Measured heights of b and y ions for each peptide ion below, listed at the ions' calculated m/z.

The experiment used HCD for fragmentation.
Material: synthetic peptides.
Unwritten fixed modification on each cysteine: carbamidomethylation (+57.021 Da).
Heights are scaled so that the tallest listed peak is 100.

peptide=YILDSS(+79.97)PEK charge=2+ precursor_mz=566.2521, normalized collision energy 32
147.113 11 y1
276.155 2 y2
277.155 36 b2
373.208 41 y3
390.239 2 b3
540.207 2 y4
627.239 15 y5
742.266 26 y6
855.350 100 y7
856.349 27 b7
968.434 9 y8

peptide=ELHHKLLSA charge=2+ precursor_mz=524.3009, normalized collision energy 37
177.087 100 y2
290.171 8 y3
379.719 13 b6++
380.193 48 b3
403.238 42 y7++
436.261 14 b7++
479.777 11 b8++
517.252 18 b4
531.350 25 y5
645.347 15 b5
668.409 44 y6
758.431 20 b6

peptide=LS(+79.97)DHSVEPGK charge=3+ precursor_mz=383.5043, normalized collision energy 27
147.113 18 y1
151.097 5 y3++
204.134 20 y2
265.153 1 y5++
267.091 6 b4++
301.187 100 y3
310.607 4 b5++
377.198 22 y7++
424.663 1 b7++
430.230 11 y4
434.712 6 y8++
518.211 22 y9++
529.298 9 y5
533.176 2 b4
616.330 26 y6
719.276 2 b6
753.389 1 y7
848.319 2 b7

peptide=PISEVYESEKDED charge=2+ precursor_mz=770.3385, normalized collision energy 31
211.144 67 b2
298.176 28 b3
427.219 68 b4
506.209 36 y4
526.287 38 b5
635.252 15 y5
639.298 12 b11++
689.350 16 b6
722.284 49 y6
851.326 17 y7
1014.390 70 y8
1113.458 26 y9
1329.533 100 y11
1442.617 13 y12

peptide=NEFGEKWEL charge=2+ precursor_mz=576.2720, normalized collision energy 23
132.102 25 y1
244.093 60 b2
391.161 21 b3
447.224 4 y3
510.725 12 b8++
519.251 2 y8++
575.319 9 y4
577.225 4 b5
704.361 4 y5
705.320 4 b6
761.383 45 y6
891.400 16 b7
908.451 100 y7
1020.442 26 b8

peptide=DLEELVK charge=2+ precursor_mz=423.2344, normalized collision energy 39
147.113 100 y1
229.118 30 b2
246.181 83 y2
358.161 7 b3
359.265 30 y3
487.203 2 b4
488.308 23 y4
617.350 47 y5

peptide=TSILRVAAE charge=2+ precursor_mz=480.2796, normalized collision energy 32
148.060 45 y1
189.087 27 b2
219.098 24 y2
286.182 3 b5++
302.171 2 b3
335.716 4 b6++
371.235 3 b7++
386.240 2 y7++
545.304 28 y5
571.356 14 b5
658.388 100 y6
670.425 9 b6
741.462 24 b7
771.472 95 y7
812.499 17 b8
858.504 35 y8

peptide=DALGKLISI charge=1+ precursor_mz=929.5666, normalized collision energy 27
187.071 3 b2
300.155 12 b3
357.177 16 b4
485.272 26 b5
573.397 6 y5
598.356 98 b6
630.419 13 y6
711.440 100 b7
743.503 5 y7
798.472 26 b8
814.540 5 y8

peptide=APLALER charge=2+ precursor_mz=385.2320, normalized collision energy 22
169.097 16 b2
175.119 2 y1
282.181 6 b3
301.187 3 y5++
304.162 2 y2
349.713 100 y6++
353.218 3 b4
417.246 10 y3
488.283 28 y4
601.367 32 y5
698.420 4 y6

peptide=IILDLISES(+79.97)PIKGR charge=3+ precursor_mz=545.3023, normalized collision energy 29
175.119 5 y1
227.175 46 b2
232.140 14 y2
340.259 4 b3
360.235 6 y3
455.286 10 b4
477.226 16 y8++
533.768 23 y9++
568.370 4 b5
570.372 14 y5
590.310 20 y10++
647.824 33 y11++
704.366 100 y12++
737.371 7 y6
760.908 15 y13++
953.445 24 y8
1066.529 5 y9

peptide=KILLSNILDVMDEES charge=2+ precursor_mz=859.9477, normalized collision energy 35
106.050 24 y1
235.092 22 y2
242.186 7 b2
355.270 25 b3
364.135 6 y3
391.760 3 b7++
448.302 3 b8++
468.354 39 b4
479.162 4 y4
505.816 16 b9++
555.386 10 b5
610.202 6 y5
669.429 31 b6
782.513 60 b7
895.598 37 b8
1010.624 100 b9
1109.693 67 b10
1240.733 13 b11
1355.760 12 b12
1484.803 1 b13